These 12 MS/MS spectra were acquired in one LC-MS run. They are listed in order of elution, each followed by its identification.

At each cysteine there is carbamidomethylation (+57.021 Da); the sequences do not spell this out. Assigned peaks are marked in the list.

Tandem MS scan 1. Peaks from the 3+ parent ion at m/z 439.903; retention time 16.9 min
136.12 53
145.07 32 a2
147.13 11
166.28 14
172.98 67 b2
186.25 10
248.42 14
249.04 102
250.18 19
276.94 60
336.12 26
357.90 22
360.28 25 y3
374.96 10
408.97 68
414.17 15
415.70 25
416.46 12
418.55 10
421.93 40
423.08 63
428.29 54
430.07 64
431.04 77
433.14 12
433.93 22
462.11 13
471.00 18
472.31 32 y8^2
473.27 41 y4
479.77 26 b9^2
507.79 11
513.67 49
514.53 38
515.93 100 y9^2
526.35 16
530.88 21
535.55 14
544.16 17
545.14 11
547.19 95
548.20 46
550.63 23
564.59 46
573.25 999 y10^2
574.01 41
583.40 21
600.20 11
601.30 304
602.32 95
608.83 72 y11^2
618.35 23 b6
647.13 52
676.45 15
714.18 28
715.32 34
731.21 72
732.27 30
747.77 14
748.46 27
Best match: TADSSRNLLNAR [99%]
PTMs: none
Share of listed intensity explained: 42%
Taxon: Trichococcus patagoniensis

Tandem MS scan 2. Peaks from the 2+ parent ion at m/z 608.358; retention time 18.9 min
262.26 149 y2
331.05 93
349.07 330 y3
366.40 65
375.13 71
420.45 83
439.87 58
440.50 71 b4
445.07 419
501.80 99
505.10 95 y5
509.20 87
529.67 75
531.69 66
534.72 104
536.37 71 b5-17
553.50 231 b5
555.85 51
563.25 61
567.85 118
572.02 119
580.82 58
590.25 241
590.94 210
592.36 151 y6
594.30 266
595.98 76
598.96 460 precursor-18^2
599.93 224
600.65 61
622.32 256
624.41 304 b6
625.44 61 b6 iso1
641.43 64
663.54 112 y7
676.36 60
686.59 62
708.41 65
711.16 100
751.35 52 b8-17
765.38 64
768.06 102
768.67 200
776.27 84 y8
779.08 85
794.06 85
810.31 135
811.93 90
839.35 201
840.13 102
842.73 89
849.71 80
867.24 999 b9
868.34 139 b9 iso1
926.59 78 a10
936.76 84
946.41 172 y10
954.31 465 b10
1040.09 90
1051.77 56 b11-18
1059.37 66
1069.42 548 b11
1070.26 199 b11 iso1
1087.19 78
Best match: RLAVIASGVSDK [99%]
PTMs: none
Share of listed intensity explained: 50%
Taxon: Trichococcus patagoniensis

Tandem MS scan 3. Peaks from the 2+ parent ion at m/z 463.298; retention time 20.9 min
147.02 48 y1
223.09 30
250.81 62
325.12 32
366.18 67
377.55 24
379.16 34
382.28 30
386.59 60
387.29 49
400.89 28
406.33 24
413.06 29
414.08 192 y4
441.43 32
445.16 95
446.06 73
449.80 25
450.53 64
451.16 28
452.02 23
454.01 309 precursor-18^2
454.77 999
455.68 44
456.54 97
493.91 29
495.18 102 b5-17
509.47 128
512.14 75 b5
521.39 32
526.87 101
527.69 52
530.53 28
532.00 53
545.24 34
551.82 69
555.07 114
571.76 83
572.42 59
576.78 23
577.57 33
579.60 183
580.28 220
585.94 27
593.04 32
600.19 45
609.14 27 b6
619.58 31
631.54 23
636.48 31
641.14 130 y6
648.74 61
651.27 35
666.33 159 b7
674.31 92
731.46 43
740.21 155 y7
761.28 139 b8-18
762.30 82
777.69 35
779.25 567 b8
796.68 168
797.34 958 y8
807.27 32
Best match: KGVNLPGIK [99%]
PTMs: none
Share of listed intensity explained: 42%
Taxon: Trichococcus patagoniensis

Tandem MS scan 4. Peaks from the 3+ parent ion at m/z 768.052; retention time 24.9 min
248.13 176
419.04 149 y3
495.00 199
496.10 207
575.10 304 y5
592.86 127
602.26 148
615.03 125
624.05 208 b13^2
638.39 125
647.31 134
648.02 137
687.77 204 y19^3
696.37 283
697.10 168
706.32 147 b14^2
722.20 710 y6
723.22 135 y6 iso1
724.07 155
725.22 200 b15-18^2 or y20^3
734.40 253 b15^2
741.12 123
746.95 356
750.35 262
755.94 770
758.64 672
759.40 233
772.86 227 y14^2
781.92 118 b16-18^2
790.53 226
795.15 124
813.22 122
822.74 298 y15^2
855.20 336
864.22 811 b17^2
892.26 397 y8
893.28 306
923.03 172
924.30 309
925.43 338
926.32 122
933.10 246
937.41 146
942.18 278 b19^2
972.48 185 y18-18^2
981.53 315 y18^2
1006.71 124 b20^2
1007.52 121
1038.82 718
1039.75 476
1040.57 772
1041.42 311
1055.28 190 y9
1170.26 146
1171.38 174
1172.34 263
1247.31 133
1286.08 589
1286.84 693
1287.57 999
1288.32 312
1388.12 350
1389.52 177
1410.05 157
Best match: GALVSTETGKTTTYGIM[+15.9949]GVEDR [99%]
PTMs: oxidation on M17
Share of listed intensity explained: 28%
Taxon: Trichococcus patagoniensis

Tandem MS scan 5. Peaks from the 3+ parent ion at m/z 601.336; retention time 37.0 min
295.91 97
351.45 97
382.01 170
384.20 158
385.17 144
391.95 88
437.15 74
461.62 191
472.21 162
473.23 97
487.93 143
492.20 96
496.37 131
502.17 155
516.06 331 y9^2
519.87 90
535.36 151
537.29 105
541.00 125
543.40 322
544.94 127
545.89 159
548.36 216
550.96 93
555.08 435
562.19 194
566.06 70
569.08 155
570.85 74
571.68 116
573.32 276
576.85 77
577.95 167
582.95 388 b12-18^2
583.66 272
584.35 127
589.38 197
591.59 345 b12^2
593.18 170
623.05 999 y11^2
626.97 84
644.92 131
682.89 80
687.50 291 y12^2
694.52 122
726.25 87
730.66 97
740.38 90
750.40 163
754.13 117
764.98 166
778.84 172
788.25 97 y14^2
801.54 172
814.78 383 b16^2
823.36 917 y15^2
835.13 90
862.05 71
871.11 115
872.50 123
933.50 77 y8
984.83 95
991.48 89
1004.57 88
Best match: GVANSELTPELAFKLGR [99%]
PTMs: none
Share of listed intensity explained: 33%
Taxon: Trichococcus patagoniensis

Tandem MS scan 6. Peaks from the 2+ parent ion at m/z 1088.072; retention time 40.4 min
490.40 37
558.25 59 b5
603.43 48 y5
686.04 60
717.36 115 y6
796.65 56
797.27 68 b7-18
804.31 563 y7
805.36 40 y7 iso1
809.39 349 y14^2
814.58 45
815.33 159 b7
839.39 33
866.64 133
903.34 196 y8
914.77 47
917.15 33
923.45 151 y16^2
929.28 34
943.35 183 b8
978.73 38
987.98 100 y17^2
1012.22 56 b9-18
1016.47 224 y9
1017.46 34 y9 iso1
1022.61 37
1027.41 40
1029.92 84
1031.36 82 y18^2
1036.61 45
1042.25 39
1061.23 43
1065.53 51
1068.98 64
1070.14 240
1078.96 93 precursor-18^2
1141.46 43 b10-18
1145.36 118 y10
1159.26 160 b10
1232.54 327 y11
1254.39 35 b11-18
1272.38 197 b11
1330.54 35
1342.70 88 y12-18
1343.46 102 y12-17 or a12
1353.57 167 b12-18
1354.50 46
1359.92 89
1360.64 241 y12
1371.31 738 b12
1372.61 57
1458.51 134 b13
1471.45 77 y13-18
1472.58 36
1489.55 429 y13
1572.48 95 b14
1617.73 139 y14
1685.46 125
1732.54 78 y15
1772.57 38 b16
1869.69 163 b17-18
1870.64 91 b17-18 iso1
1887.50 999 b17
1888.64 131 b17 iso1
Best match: LSEIDKEQSELVSNLSDLR [99%]
PTMs: none
Share of listed intensity explained: 82%
Taxon: Trichococcus patagoniensis

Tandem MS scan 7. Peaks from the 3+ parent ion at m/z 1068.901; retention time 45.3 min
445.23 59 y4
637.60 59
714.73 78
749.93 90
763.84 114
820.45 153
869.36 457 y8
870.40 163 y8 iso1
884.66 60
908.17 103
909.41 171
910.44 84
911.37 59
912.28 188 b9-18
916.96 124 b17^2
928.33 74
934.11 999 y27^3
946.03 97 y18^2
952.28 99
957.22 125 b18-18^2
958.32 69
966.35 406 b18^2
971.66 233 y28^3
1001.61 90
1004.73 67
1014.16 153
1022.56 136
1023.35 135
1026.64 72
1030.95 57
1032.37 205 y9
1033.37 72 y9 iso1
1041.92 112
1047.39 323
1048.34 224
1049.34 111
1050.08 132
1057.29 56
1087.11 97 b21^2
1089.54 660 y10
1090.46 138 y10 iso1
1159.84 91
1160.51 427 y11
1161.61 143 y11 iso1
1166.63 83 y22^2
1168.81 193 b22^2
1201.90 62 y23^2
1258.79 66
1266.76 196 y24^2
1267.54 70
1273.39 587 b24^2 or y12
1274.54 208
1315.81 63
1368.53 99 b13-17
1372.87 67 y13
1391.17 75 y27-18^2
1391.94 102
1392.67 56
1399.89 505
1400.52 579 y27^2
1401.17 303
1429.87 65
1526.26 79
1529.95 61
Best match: EYIPAVEAGLRDAM[+15.9949]ENGVLAGYPLVDVKAK [99%]
PTMs: oxidation on M14
Share of listed intensity explained: 59%
Taxon: Trichococcus patagoniensis

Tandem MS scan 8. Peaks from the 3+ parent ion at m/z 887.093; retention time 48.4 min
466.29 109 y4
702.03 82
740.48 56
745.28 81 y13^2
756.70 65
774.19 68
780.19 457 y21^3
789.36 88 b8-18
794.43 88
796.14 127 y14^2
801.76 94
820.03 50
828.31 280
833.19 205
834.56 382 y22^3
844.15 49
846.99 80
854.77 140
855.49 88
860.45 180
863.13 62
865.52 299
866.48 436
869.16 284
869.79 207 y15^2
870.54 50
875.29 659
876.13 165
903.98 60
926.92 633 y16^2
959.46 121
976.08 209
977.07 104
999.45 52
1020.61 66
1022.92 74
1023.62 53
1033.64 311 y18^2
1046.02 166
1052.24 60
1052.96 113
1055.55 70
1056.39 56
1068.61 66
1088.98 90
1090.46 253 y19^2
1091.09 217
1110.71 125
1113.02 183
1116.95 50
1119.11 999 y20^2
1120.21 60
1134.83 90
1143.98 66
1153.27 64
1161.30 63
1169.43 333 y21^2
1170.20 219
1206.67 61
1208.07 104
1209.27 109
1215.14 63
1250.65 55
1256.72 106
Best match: GTYTGNNVDFTNDIFHVANLGFDK [99%]
PTMs: none
Share of listed intensity explained: 38%
Taxon: Trichococcus patagoniensis

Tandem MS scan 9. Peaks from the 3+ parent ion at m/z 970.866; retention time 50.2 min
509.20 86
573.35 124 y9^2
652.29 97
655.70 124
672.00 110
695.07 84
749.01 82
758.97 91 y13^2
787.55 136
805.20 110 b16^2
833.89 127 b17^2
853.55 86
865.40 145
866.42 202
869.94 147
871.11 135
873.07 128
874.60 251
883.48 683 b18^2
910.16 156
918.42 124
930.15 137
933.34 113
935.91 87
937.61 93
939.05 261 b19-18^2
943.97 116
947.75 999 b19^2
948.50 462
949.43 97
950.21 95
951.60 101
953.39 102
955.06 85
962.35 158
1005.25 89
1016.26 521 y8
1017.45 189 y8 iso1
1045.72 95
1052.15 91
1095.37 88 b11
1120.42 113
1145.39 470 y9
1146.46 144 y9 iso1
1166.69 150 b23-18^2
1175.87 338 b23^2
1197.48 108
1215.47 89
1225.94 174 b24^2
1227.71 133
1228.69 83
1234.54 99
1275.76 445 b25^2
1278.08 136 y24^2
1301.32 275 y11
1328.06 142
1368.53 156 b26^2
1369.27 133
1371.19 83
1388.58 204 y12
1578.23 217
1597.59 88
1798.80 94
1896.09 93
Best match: SLRVLDGAVALLDAQSGVEPQTETVWR [90%]
PTMs: none
Share of listed intensity explained: 51%
Taxon: Trichococcus patagoniensis

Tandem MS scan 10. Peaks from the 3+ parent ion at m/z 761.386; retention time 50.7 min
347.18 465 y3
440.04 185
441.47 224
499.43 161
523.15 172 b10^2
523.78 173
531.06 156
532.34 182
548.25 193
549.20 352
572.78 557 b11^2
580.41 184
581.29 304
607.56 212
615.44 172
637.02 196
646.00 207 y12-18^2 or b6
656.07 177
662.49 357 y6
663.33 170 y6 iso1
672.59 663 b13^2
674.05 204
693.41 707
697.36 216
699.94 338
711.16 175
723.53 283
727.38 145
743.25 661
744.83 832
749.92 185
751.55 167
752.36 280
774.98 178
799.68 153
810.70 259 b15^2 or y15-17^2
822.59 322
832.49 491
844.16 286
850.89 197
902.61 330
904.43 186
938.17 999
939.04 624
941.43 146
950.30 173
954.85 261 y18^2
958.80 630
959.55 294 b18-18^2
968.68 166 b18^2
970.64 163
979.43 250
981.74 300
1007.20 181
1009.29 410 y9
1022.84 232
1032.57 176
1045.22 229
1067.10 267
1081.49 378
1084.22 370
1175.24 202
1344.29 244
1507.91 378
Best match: EIMSGQQAEAVEAYIDSISLK [90%]
PTMs: none
Share of listed intensity explained: 21%
Taxon: Trichococcus patagoniensis

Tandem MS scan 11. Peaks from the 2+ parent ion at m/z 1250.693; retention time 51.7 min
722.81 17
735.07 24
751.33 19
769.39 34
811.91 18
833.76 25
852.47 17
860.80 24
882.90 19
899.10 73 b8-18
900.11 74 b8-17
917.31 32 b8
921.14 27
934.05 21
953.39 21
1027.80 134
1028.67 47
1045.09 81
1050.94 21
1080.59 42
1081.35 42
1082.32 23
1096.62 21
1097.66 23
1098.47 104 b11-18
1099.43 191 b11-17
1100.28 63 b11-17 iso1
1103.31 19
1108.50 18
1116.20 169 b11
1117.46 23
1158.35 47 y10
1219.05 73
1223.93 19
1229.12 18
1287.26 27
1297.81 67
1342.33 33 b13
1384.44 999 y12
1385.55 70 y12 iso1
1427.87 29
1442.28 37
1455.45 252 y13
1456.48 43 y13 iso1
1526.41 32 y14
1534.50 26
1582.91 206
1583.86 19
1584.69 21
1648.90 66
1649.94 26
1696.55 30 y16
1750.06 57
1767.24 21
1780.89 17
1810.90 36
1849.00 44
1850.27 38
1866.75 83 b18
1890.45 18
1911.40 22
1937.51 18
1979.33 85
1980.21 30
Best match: FLNTLTNLGAAPEPNLTVLWSTK [90%]
PTMs: none
Share of listed intensity explained: 56%
Taxon: Trichococcus patagoniensis

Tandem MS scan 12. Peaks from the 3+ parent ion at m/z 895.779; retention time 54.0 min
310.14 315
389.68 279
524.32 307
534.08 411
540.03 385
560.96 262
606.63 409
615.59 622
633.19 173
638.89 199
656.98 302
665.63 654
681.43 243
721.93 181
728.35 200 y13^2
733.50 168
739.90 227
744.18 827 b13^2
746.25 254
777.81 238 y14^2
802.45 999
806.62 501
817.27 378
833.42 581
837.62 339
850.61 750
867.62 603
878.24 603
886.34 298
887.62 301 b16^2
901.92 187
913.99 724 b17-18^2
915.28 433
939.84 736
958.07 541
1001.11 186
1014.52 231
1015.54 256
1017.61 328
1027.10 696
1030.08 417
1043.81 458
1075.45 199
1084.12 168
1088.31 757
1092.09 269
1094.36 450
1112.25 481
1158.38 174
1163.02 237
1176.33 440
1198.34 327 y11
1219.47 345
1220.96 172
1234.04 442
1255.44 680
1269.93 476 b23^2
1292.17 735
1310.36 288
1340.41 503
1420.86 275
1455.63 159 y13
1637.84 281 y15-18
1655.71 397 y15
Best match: TQAVM[+15.9949]EIIQTVQENGDAALFEYAK [90%]
PTMs: oxidation on M5
Share of listed intensity explained: 15%
Taxon: Trichococcus patagoniensis

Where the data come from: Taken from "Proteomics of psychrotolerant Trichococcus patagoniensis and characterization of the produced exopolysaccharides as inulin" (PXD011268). This one is from Trichococcus patagoniensis. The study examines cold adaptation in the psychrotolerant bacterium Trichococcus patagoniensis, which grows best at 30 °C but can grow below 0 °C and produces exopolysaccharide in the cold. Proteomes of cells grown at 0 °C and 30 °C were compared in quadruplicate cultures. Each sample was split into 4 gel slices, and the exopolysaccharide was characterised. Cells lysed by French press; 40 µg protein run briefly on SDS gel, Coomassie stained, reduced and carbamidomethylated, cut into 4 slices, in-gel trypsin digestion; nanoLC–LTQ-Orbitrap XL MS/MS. The sample: strain: DSM 18806T; material: cells; treatment: growth at 0 °C; extract: French press lysate, in-gel tryptic digest; fraction: gel slice b. Proteins were subjected to digestion with trypsin. Dissociation method: CID. Fragment masses are of low resolution, good to about 0.5 m/z.